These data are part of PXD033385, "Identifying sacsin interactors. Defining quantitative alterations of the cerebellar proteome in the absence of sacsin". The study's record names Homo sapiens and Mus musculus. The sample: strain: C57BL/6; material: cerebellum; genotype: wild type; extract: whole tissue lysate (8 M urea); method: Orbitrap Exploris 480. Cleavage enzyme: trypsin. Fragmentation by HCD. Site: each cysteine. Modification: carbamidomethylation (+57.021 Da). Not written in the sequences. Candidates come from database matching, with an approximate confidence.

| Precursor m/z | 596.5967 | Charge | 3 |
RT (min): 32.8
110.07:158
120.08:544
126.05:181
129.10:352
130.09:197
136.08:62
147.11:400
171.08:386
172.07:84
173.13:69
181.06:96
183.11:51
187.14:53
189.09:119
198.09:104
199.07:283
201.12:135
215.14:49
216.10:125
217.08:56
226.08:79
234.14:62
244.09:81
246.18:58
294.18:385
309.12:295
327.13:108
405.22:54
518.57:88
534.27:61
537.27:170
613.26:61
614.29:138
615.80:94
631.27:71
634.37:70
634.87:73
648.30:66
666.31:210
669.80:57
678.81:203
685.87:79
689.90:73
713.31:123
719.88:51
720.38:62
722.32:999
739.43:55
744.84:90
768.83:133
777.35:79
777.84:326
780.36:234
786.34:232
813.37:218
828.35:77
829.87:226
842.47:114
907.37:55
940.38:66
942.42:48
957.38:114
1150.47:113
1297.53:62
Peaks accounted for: 147.11 y1 +K | 294.18 y2 +F | 537.27 y4 +NE | 666.31 y5 +E | 813.37 y6 +F | 942.42 y7 +E | 614.29 y9^2 +RE | 678.81 y10^2 +E | 722.32 y11^2 +S | 786.34 y12^2 +Q | 829.87 y13^2 +S | 217.08 b2 +ES | 129.10 y1-18 | 130.09 y1-17 | 405.22 y3-18 | 648.30 y5-18 | 669.80 y10-18^2 | 713.31 y11-18^2 | 777.35 y12-18^2 | 777.84 y12-17^2 | 199.07 b2-18 | 327.13 b3-18 | 828.35 b7-18 | 957.38 b8-18 | 189.09 a2 | 198.09 int. SQ-18 | 216.10 int. SQ | 226.08 int. EN-18 | 244.09 int. EN | 120.08 imm. F
Peptide: ESQSEREEFENEFK
Estimated confidence: 99%
Not ruled out: none close
PTMs: none | Precursor error: +2.1 ppm | Share of listed intensity explained: 64% | Bond coverage: 11 of 13 | Species: Mus musculus | Neutral mass: 1786.768 Da